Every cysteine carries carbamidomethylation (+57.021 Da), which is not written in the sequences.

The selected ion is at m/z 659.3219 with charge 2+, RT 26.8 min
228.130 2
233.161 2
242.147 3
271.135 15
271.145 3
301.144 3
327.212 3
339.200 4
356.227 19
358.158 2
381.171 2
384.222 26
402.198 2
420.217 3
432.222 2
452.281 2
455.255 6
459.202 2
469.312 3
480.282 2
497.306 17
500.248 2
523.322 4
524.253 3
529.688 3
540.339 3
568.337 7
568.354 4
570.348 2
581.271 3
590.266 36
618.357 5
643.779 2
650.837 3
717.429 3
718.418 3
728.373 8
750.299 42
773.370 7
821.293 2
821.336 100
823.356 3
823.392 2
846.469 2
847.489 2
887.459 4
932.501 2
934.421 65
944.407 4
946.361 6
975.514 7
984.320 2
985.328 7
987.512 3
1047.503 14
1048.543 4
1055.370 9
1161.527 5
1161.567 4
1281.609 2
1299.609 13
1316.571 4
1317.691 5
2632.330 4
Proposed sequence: GVNIIACPSCAR
Est. probability: 0.99
Molecular formula: C53H92N18O17S2; Calculated mass: 1316.6329 Da; Bond coverage: 6 of 11; Protein: 4-hydroxy-3-methylbut-2-en-1-yl diphosphate synthase (flavodoxin) (ispG, Q9A9W0); Residues: 271-282; Species: Caulobacter vibrioides
Identified fragments:
m/z 271.14: b3
m/z 356.23: a4
m/z 384.22: b4
m/z 459.20: y8-NH3^2+
m/z 469.31: a5
m/z 480.28: b5-NH3
m/z 497.31: b5
m/z 524.25: y9^2+
m/z 581.27: y10^2+
m/z 590.27: y5
m/z 728.37: b7
m/z 750.30: y6
m/z 821.34: y7
m/z 934.42: y8
m/z 1047.50: y9

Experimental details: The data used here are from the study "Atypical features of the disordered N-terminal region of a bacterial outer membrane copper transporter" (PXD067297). Sample from Caulobacter vibrioides NA1000. Sample conditions: strain: NA1000; medium: PYE. enzyme=trypsin. Instrument = timsTOF Pro.